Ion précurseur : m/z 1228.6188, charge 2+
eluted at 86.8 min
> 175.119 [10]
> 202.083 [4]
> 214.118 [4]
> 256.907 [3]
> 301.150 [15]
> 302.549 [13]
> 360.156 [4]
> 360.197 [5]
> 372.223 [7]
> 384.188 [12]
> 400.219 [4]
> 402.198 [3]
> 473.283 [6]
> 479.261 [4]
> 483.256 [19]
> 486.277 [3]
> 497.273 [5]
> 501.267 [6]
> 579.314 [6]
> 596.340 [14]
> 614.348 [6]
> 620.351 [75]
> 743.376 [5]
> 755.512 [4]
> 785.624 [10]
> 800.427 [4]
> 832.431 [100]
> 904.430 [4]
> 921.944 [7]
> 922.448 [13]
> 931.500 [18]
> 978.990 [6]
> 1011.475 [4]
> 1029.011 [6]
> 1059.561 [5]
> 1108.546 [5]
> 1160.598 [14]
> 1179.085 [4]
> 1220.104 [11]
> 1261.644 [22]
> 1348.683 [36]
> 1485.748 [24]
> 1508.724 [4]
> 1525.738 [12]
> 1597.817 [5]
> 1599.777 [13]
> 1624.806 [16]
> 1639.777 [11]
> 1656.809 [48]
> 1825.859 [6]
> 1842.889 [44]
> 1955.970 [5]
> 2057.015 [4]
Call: VSNVTIWGNHSTTQVPDFLNAR (0.99)
PTMs: none; Elemental formula: C108H166N32O34; Calculated mass: 2455.2244 Da; Share of listed intensity explained: 89%; Bonds covered: 18 of 21; Source protein: NADP-MDH (KK1_023087, A0A151T104); Position in protein: 247-268; Precursor neutral mass: 2455.223 Da
Peak annotations: 175.119: y1 | 202.083: internal SN | 214.118: internal NV | 301.150: b3 | 360.156: internal PDF | 360.197: y3 | 372.223: a4 | 400.219: b4 | 402.198: internal SNVT | 473.283: y4 | 483.256: b5-H2O | 501.267: b5 | 596.340: b6-H2O | 614.348: b6 | 620.351: y5 | 743.376: y13(2+) | 800.427: b7 | 832.431: y7 | 921.944: y16(2+) | 922.448: y16(2+) M+1 | 931.500: y8 | 1029.011: y18(2+) | 1059.561: y9 | 1108.546: b10 | 1160.598: y10 | 1179.085: y21(2+) | 1220.104: precursor-NH3(2+) | 1261.644: y11 | 1348.683: y12 | 1485.748: y13 | 1508.724: b14-NH3 | 1525.738: b14 | 1599.777: y14 | 1624.806: b15 | 1639.777: y15-NH3 | 1656.809: y15 | 1825.859: y16-NH3 | 1842.889: y16 | 1955.970: y17 | 2057.015: y18

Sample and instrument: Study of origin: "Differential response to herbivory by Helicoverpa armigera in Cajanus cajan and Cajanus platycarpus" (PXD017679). The sample was prepared from Cajanus cajan. Sample details: material: leaf. Protein digestion was performed with trypsin. Data were collected on Q Exactive HF.